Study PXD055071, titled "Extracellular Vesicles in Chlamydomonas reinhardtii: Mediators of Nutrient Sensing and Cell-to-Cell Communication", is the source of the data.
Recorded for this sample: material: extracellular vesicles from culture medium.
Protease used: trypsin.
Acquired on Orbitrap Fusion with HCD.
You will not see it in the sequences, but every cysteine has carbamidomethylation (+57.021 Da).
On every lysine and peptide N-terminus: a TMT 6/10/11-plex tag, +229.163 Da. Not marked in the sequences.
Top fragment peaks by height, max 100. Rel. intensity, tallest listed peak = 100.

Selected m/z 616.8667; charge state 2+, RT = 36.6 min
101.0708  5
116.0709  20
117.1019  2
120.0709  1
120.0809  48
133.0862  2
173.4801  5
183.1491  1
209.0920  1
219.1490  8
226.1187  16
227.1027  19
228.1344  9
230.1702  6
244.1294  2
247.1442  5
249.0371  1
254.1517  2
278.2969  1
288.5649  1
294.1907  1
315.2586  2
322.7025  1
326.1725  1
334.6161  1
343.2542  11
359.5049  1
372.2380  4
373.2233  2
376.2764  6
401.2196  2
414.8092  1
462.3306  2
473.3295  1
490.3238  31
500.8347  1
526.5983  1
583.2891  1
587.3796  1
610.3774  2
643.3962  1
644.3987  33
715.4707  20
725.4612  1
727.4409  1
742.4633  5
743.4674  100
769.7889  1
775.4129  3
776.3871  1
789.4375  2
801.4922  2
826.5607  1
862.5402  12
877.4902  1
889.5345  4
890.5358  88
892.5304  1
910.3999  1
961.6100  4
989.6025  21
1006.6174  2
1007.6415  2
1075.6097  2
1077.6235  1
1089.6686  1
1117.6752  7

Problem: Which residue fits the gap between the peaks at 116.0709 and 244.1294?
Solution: Spacing 128.0585 -> glutamine (Q), residue mass 128.0586.

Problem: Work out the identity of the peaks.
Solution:
116.0709 → y1+
244.1294 → y2+
343.2542 → b1+
490.3238 → b2+
587.3796 → b3+
644.3987 → b4+
743.4674 → b5+
890.5358 → b6+
989.6025 → b7+
226.1187 → y2-H2O+
227.1027 → y2-NH3+
326.1725 → y3-NH3+
725.4612 → b5-H2O+
315.2586 → a1+
462.3306 → a2+
715.4707 → a5+
862.5402 → a6+
961.6100 → a7+
219.1490 → VF-CO internal
228.1344 → VQ internal
247.1442 → VF internal
254.1517 → PGV internal
401.2196 → FPGV internal
101.0708 → imm Q
120.0809 → imm F
230.1702 → cleaved tag

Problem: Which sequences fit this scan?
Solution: LFPGVFVQP
Match probability: 99%

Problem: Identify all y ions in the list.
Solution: y1 and y2.